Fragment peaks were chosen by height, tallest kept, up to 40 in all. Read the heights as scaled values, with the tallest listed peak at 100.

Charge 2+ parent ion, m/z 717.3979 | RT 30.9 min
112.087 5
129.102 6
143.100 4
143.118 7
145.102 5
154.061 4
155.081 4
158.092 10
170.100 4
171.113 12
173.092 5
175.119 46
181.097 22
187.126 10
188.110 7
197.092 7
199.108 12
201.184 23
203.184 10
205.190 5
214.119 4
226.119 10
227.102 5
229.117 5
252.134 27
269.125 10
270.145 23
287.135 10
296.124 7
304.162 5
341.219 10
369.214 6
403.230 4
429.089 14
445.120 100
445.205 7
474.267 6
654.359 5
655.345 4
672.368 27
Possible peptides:
#1 (+42.01)-ATK(+304.21)DPTAVER 99%
Modified residues: acetylation on the N-terminus and an iTRAQ 8-plex tag on K3
Precursor mass error: -1.1 ppm
Bond coverage: 5 of 9
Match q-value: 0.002
Neutral mass: 1432.781 Da
Order not fixed by the main ion series: A1-D4, P5-T6
What each peak is: 175.12 y1 | 304.16 y2 | 403.23 y3 | 474.27 y4 | 672.37 y6 | 158.09 y1-NH3 | 287.14 y2-NH3 | 654.36 y6-H2O | 655.35 y6-NH3 | 197.09 b2-H2O | 252.13 PTA-H2O internal | 270.15 PTA internal | 369.21 PTAV internal | 112.09 Imm-R-NH3

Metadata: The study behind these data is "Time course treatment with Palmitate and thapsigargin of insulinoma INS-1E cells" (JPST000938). Organism: Rattus rattus. The protein sample was treated with trypsin for digestion. Acquired on LTQ Orbitrap Velos with HCD.